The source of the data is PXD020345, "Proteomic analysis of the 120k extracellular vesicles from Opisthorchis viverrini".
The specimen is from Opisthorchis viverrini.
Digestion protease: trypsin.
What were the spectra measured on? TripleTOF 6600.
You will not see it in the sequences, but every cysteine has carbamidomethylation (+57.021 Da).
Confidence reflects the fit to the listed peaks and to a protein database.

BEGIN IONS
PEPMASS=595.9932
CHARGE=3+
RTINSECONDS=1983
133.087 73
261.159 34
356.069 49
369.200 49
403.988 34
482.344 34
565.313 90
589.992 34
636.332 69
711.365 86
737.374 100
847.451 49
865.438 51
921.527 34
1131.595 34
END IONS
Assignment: APLLCVGPLQTASVGFR - probable
Mods: only the fixed ones
Theoretical neutral mass: 1784.9607 Da
Precursor mass error: -1.7 ppm
Bonds covered: 5 of 16
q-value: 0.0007
Protein's organism: Opisthorchis viverrini
Ion assignments:
737.374,y7
565.313,y5
711.365,b7
636.332,y6
865.438,y8
369.200,y7++
847.451,y8-H2O
589.992,precursor-H2O+++
921.527,b9